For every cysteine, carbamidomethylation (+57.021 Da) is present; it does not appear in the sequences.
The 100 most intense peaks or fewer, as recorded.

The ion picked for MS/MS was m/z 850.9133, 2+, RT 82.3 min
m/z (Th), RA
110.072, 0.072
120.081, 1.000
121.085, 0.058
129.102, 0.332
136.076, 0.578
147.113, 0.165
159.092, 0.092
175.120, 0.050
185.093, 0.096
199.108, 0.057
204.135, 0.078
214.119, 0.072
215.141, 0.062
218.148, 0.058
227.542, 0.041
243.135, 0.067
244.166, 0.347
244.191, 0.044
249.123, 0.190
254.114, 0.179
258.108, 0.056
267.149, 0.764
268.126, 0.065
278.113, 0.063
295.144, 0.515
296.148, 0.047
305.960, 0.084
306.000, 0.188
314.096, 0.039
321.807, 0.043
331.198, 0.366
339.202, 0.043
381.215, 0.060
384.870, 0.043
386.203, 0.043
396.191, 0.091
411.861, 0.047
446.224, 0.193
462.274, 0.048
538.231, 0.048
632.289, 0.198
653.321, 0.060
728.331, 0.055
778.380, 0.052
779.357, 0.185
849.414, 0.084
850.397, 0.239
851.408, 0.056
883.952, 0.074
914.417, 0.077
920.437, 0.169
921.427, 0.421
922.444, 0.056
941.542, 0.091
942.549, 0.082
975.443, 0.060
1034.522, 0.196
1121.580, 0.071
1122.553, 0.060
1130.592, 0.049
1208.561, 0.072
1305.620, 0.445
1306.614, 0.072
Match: FFTPSSIAAFGEN(+0.98)SPK
Reliability: near certain, 99%
Modifications: deamidation on N13
Molecular formula: C79H113N17O25
Calculated monoisotopic mass: 1699.8094 Da
Mass error: +1.6 ppm
Protein: L-threonine 3-dehydrogenase (CD630_17920, Q187A2)
Protein's organism: Clostridioides difficile
Neutral mass: 1699.812 Da
Fragment matches: 120.081 = Imm-F; 121.085 = Imm-F iso1; 129.102 = y1-H2O; 147.113 = y1; 185.093 = int. PS; 199.108 = int. TP; 244.166 = y2; 249.123 = int. FT; 267.149 = a2; 295.144 = b2; 296.148 = b2 iso1; 331.198 = y3; 396.191 = b3; 446.224 = y4; 632.289 = y6; 653.321 = y13++; 779.357 = y7; 921.427 = y9; 1034.522 = y10; 1208.561 = y12; 1305.620 = y13; 1306.614 = y13 iso1

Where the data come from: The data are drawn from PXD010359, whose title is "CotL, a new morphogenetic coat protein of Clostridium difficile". The material is from Clostridioides difficile 630. Recorded for this sample: strain: 630; material: spores; extract: total spore proteins, urea 8 M. The enzyme used for digestion was trypsin. Instrument used: Q Exactive HF. Fragmentation used: HCD.